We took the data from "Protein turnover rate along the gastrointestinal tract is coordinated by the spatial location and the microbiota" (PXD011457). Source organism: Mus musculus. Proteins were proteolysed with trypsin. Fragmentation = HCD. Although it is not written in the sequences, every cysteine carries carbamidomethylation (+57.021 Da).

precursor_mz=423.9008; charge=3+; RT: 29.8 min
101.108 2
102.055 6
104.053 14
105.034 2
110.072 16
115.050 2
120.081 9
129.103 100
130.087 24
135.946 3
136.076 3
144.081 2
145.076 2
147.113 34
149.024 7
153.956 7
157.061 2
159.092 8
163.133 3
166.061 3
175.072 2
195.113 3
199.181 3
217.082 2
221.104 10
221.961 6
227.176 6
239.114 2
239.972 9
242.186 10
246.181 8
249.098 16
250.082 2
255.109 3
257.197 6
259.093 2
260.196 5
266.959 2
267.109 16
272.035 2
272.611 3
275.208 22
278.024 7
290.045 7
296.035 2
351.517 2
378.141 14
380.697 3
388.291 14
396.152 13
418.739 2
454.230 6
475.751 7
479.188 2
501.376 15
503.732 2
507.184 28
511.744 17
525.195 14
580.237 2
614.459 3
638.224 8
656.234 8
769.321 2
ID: EHEEMLLLKK
Assignment confidence: 0.99
Alternatives: none
PTMs: none
Molecular formula: C56H96N14O17S
Theoretical neutral mass: 1268.6799 Da
Precursor mass error: +0.6 ppm
Explained intensity: 70%
Backbone bonds with an ion: 8 of 9
Protein match: Butyrophilin-like protein 1 (Btnl1, Q7TST0)
Residues: 288-297
Organism: Mus musculus
Neutral mass: 1268.681 Da
Stretches of unproven order: E1-H2
Fragment annotation:
101.108,immonium K
102.055,a1
104.053,immonium M
110.072,immonium H
129.103,y1-H2O
130.087,y1-NH3
147.113,y1
199.181,internal-LL-CO
227.176,internal-LL
239.114,a2
242.186,internal-LK
249.098,b2-H2O
257.197,y2-H2O
259.093,internal-EE
267.109,b2
275.208,y2
378.141,b3-H2O
388.291,y3
396.152,b3
501.376,y4
507.184,b4-H2O
525.195,b4
614.459,y5
638.224,b5-H2O
656.234,b5
769.321,b6